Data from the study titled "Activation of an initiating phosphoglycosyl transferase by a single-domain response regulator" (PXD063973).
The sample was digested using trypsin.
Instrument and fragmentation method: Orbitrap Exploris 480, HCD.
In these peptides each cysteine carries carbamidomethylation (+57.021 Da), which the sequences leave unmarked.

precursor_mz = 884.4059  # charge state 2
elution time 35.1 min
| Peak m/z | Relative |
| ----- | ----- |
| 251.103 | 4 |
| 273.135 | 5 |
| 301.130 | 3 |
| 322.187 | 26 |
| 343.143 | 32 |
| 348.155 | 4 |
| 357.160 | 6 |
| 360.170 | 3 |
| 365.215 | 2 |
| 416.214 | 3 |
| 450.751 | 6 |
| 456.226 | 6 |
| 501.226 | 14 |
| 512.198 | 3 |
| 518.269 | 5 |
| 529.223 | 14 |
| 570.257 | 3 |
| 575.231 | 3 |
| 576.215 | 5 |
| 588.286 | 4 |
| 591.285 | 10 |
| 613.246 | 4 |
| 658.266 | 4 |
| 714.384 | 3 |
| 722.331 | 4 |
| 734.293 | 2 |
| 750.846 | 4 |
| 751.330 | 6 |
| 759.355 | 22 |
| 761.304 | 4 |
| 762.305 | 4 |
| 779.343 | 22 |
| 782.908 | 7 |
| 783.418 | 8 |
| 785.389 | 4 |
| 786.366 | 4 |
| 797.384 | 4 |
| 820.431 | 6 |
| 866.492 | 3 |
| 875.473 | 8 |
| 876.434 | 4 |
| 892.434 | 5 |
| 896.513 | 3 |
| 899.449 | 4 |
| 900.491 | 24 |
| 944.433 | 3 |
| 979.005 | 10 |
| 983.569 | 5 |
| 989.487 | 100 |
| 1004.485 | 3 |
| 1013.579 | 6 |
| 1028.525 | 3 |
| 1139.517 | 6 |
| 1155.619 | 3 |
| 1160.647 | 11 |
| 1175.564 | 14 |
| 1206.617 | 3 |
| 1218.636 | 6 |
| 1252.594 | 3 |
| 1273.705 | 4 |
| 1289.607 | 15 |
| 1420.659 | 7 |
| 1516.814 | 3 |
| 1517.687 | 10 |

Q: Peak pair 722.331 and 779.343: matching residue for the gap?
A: Gap of 57.012 observed, consistent with residue mass 57.021 for glycine (G).

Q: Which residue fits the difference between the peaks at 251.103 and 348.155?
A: Delta = 97.052; match: proline (P) (residue mass 97.053).

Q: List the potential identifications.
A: {"SYPMNWPIGMGPDFR": 0.99}

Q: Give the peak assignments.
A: b_2 at 251.103, internal-NW-28 at 273.135, internal-NW at 301.130, y_2 at 322.187, internal-PMN at 343.143, b_3 at 348.155, internal-PIGMG at 456.226, internal-PMNW at 529.223, b_5-18 at 575.231, b_5-17 at 576.215, y_10^2 at 588.286, y_5 at 591.285, y_6 at 722.331, y_13-17^2 at 750.846, y_13^2 at 759.355, b_6-18 at 761.304, y_7 at 779.343, y_8 at 892.434, y_9 at 989.487, y_10 at 1175.564, y_11 at 1289.607, y_12 at 1420.659, y_13 at 1517.687

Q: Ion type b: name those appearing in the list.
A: b2 and b3.

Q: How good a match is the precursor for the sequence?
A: Theory gives m/z 884.4027; the error is then +3.6 ppm.

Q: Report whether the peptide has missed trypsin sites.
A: No missed sites.

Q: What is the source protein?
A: Peptide chain release factor 3 (prfC, Q1CZP6), residues 165 to 179.